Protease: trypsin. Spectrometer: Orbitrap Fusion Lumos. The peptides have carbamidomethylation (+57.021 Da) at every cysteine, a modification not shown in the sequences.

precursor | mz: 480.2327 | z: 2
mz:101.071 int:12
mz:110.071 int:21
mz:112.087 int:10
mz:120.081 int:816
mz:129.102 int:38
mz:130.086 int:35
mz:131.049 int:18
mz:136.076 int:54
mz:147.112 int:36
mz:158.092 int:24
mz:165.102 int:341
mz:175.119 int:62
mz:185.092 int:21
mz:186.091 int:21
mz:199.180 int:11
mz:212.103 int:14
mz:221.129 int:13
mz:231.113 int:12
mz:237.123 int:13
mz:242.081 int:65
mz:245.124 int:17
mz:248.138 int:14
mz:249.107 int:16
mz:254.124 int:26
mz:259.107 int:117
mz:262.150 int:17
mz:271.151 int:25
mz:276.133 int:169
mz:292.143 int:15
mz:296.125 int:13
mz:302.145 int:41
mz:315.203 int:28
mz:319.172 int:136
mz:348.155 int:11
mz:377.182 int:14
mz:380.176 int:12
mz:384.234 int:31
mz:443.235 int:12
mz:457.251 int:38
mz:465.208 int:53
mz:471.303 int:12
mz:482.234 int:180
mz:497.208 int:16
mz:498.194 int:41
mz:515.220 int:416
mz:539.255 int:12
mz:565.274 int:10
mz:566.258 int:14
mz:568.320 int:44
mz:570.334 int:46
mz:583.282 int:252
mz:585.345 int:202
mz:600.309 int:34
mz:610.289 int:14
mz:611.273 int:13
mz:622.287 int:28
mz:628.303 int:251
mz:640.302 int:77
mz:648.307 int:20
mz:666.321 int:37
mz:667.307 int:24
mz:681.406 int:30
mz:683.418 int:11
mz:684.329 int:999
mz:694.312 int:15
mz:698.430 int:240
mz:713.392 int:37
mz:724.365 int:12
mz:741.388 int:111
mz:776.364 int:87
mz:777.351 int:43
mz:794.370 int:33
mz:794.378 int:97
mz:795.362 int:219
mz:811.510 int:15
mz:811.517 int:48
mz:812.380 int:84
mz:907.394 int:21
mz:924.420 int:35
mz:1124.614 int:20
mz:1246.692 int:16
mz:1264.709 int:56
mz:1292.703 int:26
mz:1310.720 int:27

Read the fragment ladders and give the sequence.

Taking the precursor at m/z 480.2327 with its charge of 2+, we get a neutral mass of 958.451 Da.

The y series goes from the C-terminus, and its starting value is water plus a proton (19.018):
y1 175.119: +156.101 = R
y2 262.150: +87.031 = S
y3 319.172: +57.022 = G
y4 482.234: +163.062 = Y
y5 583.282: +101.048 = T
y6 684.329: +101.047 = T
y7 812.380: +128.051 = Q
Last y ion to MH+: 147.08 = F

The b series goes from the N-terminus, and its starting value is a proton (1.007):
b2 276.133: +275.126 = a gap, perhaps F + Q, or K + M(+15.99)
b3 377.182: +101.049 = T

The matching sequence is FQTTYGSR, which has a calculated mass of 958.451 Da.

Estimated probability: 99%
Ion assignments: 175.119 = y1, 262.150 = y2, 319.172 = y3, 482.234 = y4, 583.282 = y5, 292.143 = y5^2, 684.329 = y6, 812.380 = y7, 276.133 = b2, 377.182 = b3, 158.092 = y1-NH3, 245.124 = y2-NH3, 302.145 = y3-NH3, 465.208 = y4-NH3, 565.274 = y5-H2O, 566.258 = y5-NH3, 666.321 = y6-H2O, 667.307 = y6-NH3, 794.378 = y7-H2O, 795.362 = y7-NH3, 259.107 = b2-NH3, 248.138 = a2, 101.071 = immonium Q, 112.087 = immonium R-NH3, 120.081 = immonium F, 136.076 = immonium Y
Apparently also in the isolation window: QRDDILINRPAK (3+), giving 147.112 = y1, 315.203 = y3, 471.303 = y4, 515.220 = b4, 585.345 = y5, 628.303 = b5, 698.430 = y6, 741.388 = b6, 811.510 = y7, 1124.614 = b9, 1292.703 = b11